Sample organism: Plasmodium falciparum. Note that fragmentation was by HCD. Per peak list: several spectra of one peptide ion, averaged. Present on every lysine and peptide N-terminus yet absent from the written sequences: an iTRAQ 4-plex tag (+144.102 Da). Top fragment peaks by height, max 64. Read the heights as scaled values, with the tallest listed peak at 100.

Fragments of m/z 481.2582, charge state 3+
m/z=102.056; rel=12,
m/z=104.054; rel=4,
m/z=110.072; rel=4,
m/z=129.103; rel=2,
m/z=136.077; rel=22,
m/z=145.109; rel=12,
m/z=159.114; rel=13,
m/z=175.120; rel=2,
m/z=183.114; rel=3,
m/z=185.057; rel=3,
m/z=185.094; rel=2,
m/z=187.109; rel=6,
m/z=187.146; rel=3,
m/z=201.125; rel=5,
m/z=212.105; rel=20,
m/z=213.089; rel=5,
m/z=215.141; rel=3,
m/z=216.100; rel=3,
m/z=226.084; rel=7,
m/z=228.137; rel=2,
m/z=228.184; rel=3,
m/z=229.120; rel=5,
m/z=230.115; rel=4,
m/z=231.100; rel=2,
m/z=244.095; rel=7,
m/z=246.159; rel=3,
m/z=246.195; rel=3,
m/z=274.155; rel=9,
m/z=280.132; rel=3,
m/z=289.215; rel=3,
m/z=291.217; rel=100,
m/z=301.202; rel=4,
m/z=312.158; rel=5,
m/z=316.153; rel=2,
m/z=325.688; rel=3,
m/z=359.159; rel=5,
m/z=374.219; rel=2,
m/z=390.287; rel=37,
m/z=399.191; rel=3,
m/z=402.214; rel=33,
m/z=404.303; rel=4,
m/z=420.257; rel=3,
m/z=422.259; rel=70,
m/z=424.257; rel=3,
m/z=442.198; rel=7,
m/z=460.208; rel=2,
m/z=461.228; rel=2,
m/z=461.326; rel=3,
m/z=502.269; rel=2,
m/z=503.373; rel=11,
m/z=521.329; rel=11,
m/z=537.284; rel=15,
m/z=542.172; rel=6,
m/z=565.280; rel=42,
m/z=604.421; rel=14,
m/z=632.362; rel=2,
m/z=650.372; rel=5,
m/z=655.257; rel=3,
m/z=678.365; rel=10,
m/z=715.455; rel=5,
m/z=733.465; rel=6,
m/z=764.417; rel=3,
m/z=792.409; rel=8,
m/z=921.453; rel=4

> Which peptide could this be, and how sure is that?
EQYINEVMK - confident

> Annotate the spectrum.
| m/z | ion |
|---|---|
| 291.217 | y1 |
| 422.259 | y2 |
| 521.329 | y3 |
| 650.372 | y4 |
| 325.688 | y4++ |
| 764.417 | y5 |
| 274.155 | b1 |
| 402.214 | b2 |
| 565.280 | b3 |
| 678.365 | b4 |
| 792.409 | b5 |
| 921.453 | b6 |
| 632.362 | y4-H2O |
| 246.159 | a1 |
| 374.219 | a2 |
| 537.284 | a3 |
| 201.125 | int(EV-CO) |
| 216.100 | int(NE-CO) |
| 226.084 | int(NE-H2O) |
| 228.137 | int(IN) |
| 229.120 | int(EV) |
| 244.095 | int(NE) |
| 102.056 | immonium E |
| 104.054 | immonium M |
| 136.077 | immonium Y |
| 145.109 | intact tag |

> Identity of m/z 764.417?
The peak at m/z 764.417 is the ion y5, which here means the last 5 residues (NEVMK), charge 1+.

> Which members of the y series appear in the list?
y1, y2, y3, y4 and y5.

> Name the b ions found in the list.
b1, b2, b3, b4, b5 and b6.